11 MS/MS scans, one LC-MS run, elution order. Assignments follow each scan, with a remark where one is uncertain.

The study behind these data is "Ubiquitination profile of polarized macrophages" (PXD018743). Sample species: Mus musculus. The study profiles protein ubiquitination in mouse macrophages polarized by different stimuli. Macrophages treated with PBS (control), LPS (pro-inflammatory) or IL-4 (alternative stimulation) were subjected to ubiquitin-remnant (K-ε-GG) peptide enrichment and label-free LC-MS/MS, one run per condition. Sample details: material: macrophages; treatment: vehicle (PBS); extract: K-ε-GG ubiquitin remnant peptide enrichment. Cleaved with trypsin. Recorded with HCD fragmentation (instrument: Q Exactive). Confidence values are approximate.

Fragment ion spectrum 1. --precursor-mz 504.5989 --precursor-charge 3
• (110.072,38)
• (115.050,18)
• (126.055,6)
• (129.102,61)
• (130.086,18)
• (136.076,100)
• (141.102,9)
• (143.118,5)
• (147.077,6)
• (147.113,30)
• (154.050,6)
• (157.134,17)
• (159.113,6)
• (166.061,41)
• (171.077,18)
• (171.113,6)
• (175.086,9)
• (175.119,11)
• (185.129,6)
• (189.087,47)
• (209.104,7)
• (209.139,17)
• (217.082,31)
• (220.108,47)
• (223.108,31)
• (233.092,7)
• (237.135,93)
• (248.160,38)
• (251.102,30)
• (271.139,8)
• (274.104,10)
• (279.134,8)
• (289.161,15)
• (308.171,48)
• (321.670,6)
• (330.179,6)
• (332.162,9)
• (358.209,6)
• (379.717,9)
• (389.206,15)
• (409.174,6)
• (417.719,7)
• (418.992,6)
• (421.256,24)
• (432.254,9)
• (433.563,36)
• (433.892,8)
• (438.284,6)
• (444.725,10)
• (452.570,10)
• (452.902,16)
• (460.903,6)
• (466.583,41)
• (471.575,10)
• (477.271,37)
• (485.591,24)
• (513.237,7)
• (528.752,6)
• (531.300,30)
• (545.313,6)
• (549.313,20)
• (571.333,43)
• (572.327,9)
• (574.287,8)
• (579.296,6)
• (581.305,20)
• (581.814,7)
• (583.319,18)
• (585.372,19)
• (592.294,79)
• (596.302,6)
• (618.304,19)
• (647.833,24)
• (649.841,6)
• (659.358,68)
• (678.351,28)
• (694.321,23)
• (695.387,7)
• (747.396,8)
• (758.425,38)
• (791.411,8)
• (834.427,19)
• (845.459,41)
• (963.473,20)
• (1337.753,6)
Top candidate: VHALQEK(gg)DTQTK
Certainty: high
Mods: a diglycine remnant of ubiquitin on K7; Explained intensity: 36%; Order not shown by the fragments: T9-Q10
Fragment ions: [(147.113, "y1"), (248.160, "y2"), (477.271, "y4"), (592.294, "y5"), (834.427, "y6"), (417.719, "y6++"), (963.473, "y7"), (471.575, "y11+++"), (237.135, "b2"), (308.171, "b3"), (421.256, "b4"), (549.313, "b5"), (678.351, "b6"), (129.102, "y1-H2O"), (130.086, "y1-NH3"), (358.209, "y3-H2O"), (574.287, "y5-H2O"), (531.300, "b5-H2O"), (209.139, "a2"), (110.072, "immonium H")]

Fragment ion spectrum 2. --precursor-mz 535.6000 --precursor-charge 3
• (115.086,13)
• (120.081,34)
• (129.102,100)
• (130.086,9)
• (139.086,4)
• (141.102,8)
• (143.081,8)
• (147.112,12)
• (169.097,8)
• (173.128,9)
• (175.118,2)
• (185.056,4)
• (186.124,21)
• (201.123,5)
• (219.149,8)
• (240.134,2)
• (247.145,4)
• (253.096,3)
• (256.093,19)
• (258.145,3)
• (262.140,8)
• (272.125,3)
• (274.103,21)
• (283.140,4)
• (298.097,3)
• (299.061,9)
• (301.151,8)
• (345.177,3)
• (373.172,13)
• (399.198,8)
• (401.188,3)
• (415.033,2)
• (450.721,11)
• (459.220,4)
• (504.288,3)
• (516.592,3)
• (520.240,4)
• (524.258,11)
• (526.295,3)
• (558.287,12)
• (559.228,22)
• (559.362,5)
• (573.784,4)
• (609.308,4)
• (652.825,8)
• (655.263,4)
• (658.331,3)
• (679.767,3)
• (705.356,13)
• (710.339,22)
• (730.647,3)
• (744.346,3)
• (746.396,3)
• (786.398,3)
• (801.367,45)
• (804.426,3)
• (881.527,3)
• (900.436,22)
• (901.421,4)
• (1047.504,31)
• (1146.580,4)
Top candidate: GKDSAVFVK(gg)C(cam)HDK
Certainty: high
Mods: a diglycine remnant of ubiquitin on K9 and carbamidomethylation on C10; Explained intensity: 82%; Order not shown by the fragments: none
Fragment ions: [(147.112, "y1"), (262.140, "y2"), (399.198, "y3"), (559.228, "y4"), (801.367, "y5"), (401.188, "y5++"), (900.436, "y6"), (450.721, "y6++"), (1047.504, "y7"), (524.258, "y7++"), (1146.580, "y8"), (573.784, "y8++"), (609.308, "y9++"), (652.825, "y10++"), (710.339, "y11++"), (516.592, "y12+++"), (186.124, "b2"), (301.151, "b3"), (459.220, "b5"), (558.287, "b6"), (705.356, "b7"), (804.426, "b8"), (129.102, "y1-H2O"), (130.086, "y1-NH3"), (169.097, "b2-NH3"), (283.140, "b3-H2O"), (219.149, "VF-CO internal"), (240.134, "SAV-H2O internal"), (247.145, "VF internal"), (256.093, "DSA-H2O internal"), (258.145, "SAV internal"), (274.103, "DSA internal"), (298.097, "C(cam)H internal"), (373.172, "DSAV internal"), (655.263, "K(gg)C(cam)HD internal"), (120.081, "immonium F")]

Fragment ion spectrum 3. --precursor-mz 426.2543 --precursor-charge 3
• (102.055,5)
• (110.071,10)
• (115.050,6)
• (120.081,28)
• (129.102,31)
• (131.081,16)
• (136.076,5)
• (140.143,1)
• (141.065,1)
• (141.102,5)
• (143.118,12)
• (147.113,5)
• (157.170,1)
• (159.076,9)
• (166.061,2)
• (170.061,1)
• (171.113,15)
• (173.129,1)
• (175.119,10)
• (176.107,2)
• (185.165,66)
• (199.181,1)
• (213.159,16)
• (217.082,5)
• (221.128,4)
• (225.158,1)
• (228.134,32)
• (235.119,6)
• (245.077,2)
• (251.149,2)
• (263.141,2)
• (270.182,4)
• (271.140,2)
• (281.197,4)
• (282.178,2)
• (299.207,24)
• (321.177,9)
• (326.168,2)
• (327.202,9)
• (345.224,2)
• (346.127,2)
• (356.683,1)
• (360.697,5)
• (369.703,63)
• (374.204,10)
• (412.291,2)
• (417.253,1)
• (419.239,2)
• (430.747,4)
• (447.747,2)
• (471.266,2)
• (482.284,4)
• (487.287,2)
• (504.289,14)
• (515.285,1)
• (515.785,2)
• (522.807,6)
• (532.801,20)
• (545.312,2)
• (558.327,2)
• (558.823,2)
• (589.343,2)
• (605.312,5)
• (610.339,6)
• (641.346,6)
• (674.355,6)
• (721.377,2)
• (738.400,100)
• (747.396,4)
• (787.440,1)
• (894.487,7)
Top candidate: VIGLGVPHSK(gg)R
Certainty: high
Mods: a diglycine remnant of ubiquitin on K10; Explained intensity: 64%; Order not shown by the fragments: none
Fragment ions: [(175.119, "y1"), (417.253, "y2"), (504.289, "y3"), (641.346, "y4"), (321.177, "y4++"), (738.400, "y5"), (369.703, "y5++"), (419.239, "y6++"), (894.487, "y7"), (447.747, "y7++"), (532.801, "y9++"), (589.343, "y10++"), (213.159, "b2"), (270.182, "b3"), (721.377, "y5-NH3"), (360.697, "y5-H2O++"), (185.165, "a2"), (143.118, "IG-CO internal"), (171.113, "IG internal"), (228.134, "GLG internal"), (235.119, "PH internal"), (327.202, "GLGV internal"), (110.071, "immonium H")]

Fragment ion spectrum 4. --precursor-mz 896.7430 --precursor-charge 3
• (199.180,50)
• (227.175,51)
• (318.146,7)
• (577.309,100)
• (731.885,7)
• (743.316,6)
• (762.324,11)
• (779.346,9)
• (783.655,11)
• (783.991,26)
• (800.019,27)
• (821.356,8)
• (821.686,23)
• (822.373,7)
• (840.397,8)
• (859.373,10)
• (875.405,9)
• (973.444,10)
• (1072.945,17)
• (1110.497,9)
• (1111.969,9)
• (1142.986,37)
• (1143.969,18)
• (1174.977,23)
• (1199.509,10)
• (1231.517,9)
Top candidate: ILIGM(ox)YNC(cam)AHEM(ox)LHGHSDPSFAR
Certainty: fairly high
Mods: oxidation on M5, carbamidomethylation on C8 and oxidation on M12; Explained intensity: 63%; Order not shown by the fragments: G4-M5, Y6-L13, G15-D18, P19-R23
Fragment ions: [(577.309, "y5"), (973.444, "y9"), (1110.497, "y10"), (1072.945, "y18++"), (1174.977, "y20++"), (783.655, "y20+++"), (1231.517, "y21++"), (227.175, "b2"), (199.180, "a2"), (875.405, "precursor-CH4SO+++"), (318.146, "IGM(ox) internal"), (783.991, "y20+++ isotope")]

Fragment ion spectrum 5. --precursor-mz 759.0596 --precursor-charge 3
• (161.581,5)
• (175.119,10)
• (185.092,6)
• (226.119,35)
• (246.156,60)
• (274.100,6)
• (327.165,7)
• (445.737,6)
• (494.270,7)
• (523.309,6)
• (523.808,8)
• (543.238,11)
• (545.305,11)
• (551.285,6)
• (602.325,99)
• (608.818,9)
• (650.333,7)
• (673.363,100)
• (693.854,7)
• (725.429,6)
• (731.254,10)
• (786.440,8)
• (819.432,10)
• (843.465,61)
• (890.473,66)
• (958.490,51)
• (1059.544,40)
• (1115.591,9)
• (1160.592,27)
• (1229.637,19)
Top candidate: K(gg)GVKYEAPQTTDGLAGALDAR
Certainty: low
Next best: KGVK(gg)YEAPQTTDGLAGALDAR, low
Positional isomers that this scan does not fully resolve.
Fragment ions for the first candidate: [(175.119, "y1"), (246.156, "y2"), (545.305, "y5"), (602.325, "y6"), (673.363, "y7"), (786.440, "y8"), (843.465, "y9"), (958.490, "y10"), (1059.544, "y11"), (1160.592, "y12"), (819.432, "b6"), (890.473, "b7"), (445.737, "b7++"), (494.270, "b8++"), (1115.591, "b9"), (608.818, "b10++"), (650.333, "b11-H2O++"), (226.119, "PQ internal"), (327.165, "PQT internal"), (543.238, "PQTTD internal")]

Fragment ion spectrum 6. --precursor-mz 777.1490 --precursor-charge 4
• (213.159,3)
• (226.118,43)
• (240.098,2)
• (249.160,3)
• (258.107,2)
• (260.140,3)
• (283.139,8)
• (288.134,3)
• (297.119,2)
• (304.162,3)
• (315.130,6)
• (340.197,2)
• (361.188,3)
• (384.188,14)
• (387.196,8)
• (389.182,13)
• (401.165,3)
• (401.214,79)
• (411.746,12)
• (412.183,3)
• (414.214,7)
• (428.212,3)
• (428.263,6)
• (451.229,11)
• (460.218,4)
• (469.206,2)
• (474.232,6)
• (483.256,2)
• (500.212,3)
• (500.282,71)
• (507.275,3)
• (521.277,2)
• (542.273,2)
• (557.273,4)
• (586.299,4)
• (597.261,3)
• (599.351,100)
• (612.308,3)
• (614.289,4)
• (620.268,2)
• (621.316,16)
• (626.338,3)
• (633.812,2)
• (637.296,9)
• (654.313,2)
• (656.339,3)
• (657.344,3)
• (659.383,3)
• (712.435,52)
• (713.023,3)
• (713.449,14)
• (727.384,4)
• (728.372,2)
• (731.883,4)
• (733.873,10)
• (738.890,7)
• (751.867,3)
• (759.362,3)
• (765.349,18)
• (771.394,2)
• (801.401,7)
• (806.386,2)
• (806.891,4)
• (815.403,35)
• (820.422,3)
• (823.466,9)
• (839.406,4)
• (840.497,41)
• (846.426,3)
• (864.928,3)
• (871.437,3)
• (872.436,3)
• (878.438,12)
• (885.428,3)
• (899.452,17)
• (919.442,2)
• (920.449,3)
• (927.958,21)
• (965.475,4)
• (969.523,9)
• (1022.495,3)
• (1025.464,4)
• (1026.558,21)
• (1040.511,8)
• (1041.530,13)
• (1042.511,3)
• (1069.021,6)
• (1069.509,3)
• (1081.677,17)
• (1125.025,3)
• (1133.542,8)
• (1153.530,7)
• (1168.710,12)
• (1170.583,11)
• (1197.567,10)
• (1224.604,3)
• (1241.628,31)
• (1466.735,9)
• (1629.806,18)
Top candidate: LYHQSK(gg)GLEAPQYPAGPQGEQLVVPER
Certainty: high
Mods: a diglycine remnant of ubiquitin on K6; Explained intensity: 78%; Order not shown by the fragments: L1-H3, S5-K6, G7-L8, P11-Q12, P14-A15, P17-Q18, E26-R27
Fragment ions: [(304.162, "y2"), (401.214, "y3"), (500.282, "y4"), (599.351, "y5"), (712.435, "y6"), (840.497, "y7"), (969.523, "y8"), (1026.558, "y9"), (626.338, "y11++"), (738.890, "y14++"), (820.422, "y15++"), (414.214, "b3"), (542.273, "b4"), (871.437, "b6"), (521.277, "b8++"), (1170.583, "b9"), (1241.628, "b10"), (621.316, "b10++"), (1466.735, "b12"), (733.873, "b12++"), (1629.806, "b13"), (815.403, "b13++"), (899.452, "b15++"), (927.958, "b16++"), (1040.511, "b18++"), (1069.021, "b19++"), (713.023, "b19+++"), (1133.542, "b20++"), (1197.567, "b21++"), (384.188, "y3-NH3"), (483.256, "y4-NH3"), (823.466, "y7-NH3"), (411.746, "y7-H2O++"), (1224.604, "b10-NH3"), (612.308, "b10-H2O++"), (806.386, "b13-H2O++"), (806.891, "b13-NH3++"), (919.442, "b16-NH3++"), (1125.025, "b20-NH3++"), (249.160, "a2"), (213.159, "LV internal"), (226.118, "PQ internal"), (240.098, "EQ-H2O internal"), (258.107, "EQ internal"), (283.139, "GPQ internal"), (297.119, "QGE-H2O internal"), (315.130, "QGE internal"), (387.196, "SK(gg)G internal"), (389.182, "PQY internal"), (412.183, "PQGE internal"), (428.212, "GEQL internal"), (451.229, "PAGPQ internal"), (460.218, "APQY internal"), (557.273, "PQYPA internal"), (614.289, "PQYPAG internal")]

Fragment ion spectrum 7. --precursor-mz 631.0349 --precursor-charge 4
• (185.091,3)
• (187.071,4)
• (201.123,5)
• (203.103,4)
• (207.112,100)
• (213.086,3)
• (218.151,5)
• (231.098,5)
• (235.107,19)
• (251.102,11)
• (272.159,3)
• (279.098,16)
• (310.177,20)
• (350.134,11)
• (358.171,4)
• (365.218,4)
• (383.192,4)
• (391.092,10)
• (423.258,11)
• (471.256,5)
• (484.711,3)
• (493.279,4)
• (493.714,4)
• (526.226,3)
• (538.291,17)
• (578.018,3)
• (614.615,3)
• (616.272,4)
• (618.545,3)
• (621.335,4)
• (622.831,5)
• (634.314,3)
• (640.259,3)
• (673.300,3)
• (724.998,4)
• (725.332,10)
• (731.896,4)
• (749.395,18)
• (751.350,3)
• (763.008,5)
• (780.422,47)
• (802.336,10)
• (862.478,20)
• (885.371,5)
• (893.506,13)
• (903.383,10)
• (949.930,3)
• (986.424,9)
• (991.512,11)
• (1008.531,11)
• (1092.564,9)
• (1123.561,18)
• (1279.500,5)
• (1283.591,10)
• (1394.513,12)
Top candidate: AYDATTHFETTC(cam)DDIK(gg)DIYK
Certainty: high
Mods: carbamidomethylation on C12 and a diglycine remnant of ubiquitin on K16; Explained intensity: 67%; Order not shown by the fragments: A1-Y2, A4-T6, H7-T11, Y19-K20
Fragment ions: [(310.177, "y2"), (423.258, "y3"), (538.291, "y4"), (780.422, "y5"), (893.506, "y6"), (1008.531, "y7"), (1123.561, "y8"), (1283.591, "y9"), (949.930, "y14++"), (763.008, "y18+++"), (235.107, "b2"), (350.134, "b3"), (991.512, "y7-NH3"), (207.112, "a2"), (185.091, "TT-H2O internal"), (187.071, "DA internal"), (203.103, "TT internal"), (213.086, "ET-H2O internal"), (231.098, "ET internal"), (251.102, "YD-CO internal"), (279.098, "YD internal"), (358.171, "K(gg)D internal"), (391.092, "C(cam)DD internal"), (471.256, "DIK(gg) internal"), (634.314, "K(gg)DIY internal")]

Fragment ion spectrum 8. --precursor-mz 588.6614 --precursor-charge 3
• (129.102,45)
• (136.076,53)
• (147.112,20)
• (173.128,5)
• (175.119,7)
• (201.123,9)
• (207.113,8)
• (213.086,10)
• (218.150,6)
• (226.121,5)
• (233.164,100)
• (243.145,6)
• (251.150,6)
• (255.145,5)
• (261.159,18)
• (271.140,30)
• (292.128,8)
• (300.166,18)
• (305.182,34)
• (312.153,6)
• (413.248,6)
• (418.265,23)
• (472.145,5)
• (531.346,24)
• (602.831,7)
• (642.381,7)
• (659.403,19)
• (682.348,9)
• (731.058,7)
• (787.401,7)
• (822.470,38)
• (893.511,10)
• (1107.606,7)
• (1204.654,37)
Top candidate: FIGK(gg)PDVAYQLISAK
Certainty: high
Mods: a diglycine remnant of ubiquitin on K4; Explained intensity: 84%; Order not shown by the fragments: F1-I2, G3-K4, D6-V7
Fragment ions: [(147.112, "y1"), (218.150, "y2"), (305.182, "y3"), (418.265, "y4"), (531.346, "y5"), (659.403, "y6"), (822.470, "y7"), (893.511, "y8"), (1107.606, "y10"), (1204.654, "y11"), (602.831, "y11++"), (261.159, "b2"), (129.102, "y1-H2O"), (201.123, "y2-NH3"), (642.381, "y6-NH3"), (243.145, "b2-H2O"), (300.166, "b3-H2O"), (233.164, "a2"), (213.086, "PD internal"), (292.128, "YQ internal"), (312.153, "PDV internal"), (413.248, "IGK(gg) internal"), (136.076, "immonium Y")]

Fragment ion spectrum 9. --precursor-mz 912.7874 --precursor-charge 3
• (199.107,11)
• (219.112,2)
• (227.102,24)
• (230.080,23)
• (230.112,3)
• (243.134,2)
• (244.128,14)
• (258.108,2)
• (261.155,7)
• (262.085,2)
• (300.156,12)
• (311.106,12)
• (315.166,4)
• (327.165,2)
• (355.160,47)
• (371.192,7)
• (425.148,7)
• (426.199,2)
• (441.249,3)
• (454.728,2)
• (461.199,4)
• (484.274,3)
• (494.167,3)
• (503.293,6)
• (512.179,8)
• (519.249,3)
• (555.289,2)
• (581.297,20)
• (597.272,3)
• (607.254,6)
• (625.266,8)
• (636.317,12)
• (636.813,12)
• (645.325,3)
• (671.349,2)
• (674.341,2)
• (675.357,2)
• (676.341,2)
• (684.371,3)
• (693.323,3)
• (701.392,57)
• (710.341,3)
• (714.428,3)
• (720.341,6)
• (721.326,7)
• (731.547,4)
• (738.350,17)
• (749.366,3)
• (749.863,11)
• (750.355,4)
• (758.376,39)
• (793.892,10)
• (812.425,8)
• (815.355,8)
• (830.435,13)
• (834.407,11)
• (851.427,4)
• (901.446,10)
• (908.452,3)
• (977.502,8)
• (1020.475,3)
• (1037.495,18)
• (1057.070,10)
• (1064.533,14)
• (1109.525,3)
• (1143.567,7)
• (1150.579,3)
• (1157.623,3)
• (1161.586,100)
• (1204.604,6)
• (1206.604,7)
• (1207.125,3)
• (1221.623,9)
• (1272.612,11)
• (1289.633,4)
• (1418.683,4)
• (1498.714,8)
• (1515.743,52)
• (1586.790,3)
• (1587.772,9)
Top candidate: YM(ox)NSLLIGELAPEQPSFEPTK(gg)NK
Certainty: high
Mods: oxidation on M2 and a diglycine remnant of ubiquitin on K21; Explained intensity: 85%; Order not shown by the fragments: Y1-M2, P19-T20, N22-K23
Fragment ions: [(261.155, "y2"), (503.293, "y3"), (701.392, "y5"), (830.435, "y6"), (977.502, "y7"), (1064.533, "y8"), (1161.586, "y9"), (581.297, "y9++"), (1289.633, "y10"), (645.325, "y10++"), (1418.683, "y11"), (1515.743, "y12"), (758.376, "y12++"), (1586.790, "y13"), (793.892, "y13++"), (311.106, "b2"), (425.148, "b3"), (512.179, "b4"), (625.266, "b5"), (738.350, "b6"), (851.427, "b7"), (908.452, "b8"), (1037.495, "b9"), (1150.579, "b10"), (1221.623, "b11"), (244.128, "y2-NH3"), (684.371, "y5-NH3"), (812.425, "y6-H2O"), (1143.567, "y9-H2O"), (1272.612, "y10-NH3"), (636.317, "y10-H2O++"), (636.813, "y10-NH3++"), (1498.714, "y12-NH3"), (749.366, "y12-H2O++"), (749.863, "y12-NH3++"), (494.167, "b4-H2O"), (607.254, "b5-H2O"), (720.341, "b6-H2O"), (721.326, "b6-NH3"), (834.407, "b7-NH3"), (1020.475, "b9-NH3"), (1157.623, "b11-CH4SO"), (597.272, "a5"), (199.107, "PT internal"), (227.102, "PE internal"), (230.112, "EQ-CO internal"), (243.134, "EL internal"), (258.108, "EQ internal"), (262.085, "M(ox)N internal"), (300.156, "IGE internal"), (315.166, "NSL internal"), (355.160, "PEQ internal"), (371.192, "GELA internal"), (426.199, "APEQ internal"), (461.199, "PSFE internal"), (555.289, "PTK(gg)N internal")]

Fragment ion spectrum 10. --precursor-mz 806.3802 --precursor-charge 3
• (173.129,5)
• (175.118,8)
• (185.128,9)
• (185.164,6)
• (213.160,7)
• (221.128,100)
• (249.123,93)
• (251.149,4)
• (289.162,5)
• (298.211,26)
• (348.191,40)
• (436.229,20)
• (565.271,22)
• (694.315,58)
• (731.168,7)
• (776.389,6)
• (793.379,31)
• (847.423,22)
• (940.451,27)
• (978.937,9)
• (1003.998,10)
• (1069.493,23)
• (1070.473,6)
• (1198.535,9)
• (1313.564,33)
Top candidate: TFVLADTNK(gg)DEEFVEEFNR
Certainty: high
Mods: a diglycine remnant of ubiquitin on K9; Explained intensity: 85%; Order not shown by the fragments: T1-F2, A5-K9
Fragment ions: [(175.118, "y1"), (289.162, "y2"), (436.229, "y3"), (565.271, "y4"), (694.315, "y5"), (793.379, "y6"), (940.451, "y7"), (1069.493, "y8"), (1198.535, "y9"), (1313.564, "y10"), (978.937, "y15++"), (249.123, "b2"), (348.191, "b3"), (221.128, "a2"), (185.128, "LA internal"), (185.164, "VL-CO internal"), (213.160, "VL internal")]

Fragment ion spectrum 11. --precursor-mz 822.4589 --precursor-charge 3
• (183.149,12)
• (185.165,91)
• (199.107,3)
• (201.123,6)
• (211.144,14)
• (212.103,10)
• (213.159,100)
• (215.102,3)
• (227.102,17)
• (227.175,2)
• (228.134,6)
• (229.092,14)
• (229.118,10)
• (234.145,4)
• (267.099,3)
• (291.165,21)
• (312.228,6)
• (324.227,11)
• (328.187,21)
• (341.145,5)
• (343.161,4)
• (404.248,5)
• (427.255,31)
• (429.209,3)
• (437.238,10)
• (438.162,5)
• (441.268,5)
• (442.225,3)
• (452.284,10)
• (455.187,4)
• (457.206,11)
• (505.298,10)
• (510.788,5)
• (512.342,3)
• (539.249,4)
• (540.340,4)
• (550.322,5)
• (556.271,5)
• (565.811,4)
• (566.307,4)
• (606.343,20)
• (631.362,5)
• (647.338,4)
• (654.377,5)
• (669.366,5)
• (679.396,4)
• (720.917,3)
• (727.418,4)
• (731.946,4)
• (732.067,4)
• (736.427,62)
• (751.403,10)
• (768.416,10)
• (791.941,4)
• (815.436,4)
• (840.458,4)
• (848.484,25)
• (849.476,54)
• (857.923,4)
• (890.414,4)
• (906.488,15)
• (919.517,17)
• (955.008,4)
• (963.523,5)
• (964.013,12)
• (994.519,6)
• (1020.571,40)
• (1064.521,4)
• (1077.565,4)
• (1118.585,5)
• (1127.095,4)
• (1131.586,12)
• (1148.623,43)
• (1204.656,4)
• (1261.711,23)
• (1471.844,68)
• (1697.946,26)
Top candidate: VLVDINNPEPLIQTAK(gg)TTLGSK
Certainty: high
Mods: a diglycine remnant of ubiquitin on K16; Explained intensity: 93%; Order not shown by the fragments: V1-L2, P8-E9, P10-L11, S21-K22
Fragment ions: [(234.145, "y2"), (291.165, "y3"), (404.248, "y4"), (505.298, "y5"), (606.343, "y6"), (848.484, "y7"), (919.517, "y8"), (1020.571, "y9"), (510.788, "y9++"), (1148.623, "y10"), (1261.711, "y11"), (631.362, "y11++"), (1471.844, "y13"), (736.427, "y13++"), (1697.946, "y15"), (849.476, "y15++"), (906.488, "y16++"), (963.523, "y17++"), (1077.565, "y19++"), (1127.095, "y20++"), (213.159, "b2"), (312.228, "b3"), (427.255, "b4"), (540.340, "b5"), (654.377, "b6"), (768.416, "b7"), (994.519, "b9"), (1204.656, "b11"), (1131.586, "y10-NH3"), (565.811, "y10-H2O++"), (566.307, "y10-NH3++"), (679.396, "y12-NH3++"), (727.418, "y13-H2O++"), (791.941, "y14-H2O++"), (840.458, "y15-H2O++"), (955.008, "y17-NH3++"), (1118.585, "y20-NH3++"), (751.403, "b7-NH3"), (185.165, "a2"), (512.342, "a5"), (183.149, "PL-CO internal"), (199.107, "PE-CO internal"), (201.123, "DI-CO internal"), (211.144, "PL internal"), (212.103, "NP internal"), (215.102, "VD internal"), (227.102, "PE internal"), (227.175, "LI internal"), (228.134, "IN internal"), (229.092, "NN internal"), (229.118, "DI internal"), (324.227, "PLI internal"), (328.187, "LVD internal"), (341.145, "NPE internal"), (343.161, "DIN internal"), (437.238, "PEPL internal"), (441.268, "LVDI internal"), (452.284, "PLIQ internal"), (455.187, "NNPE internal"), (457.206, "DINN internal"), (550.322, "PEPLI internal")]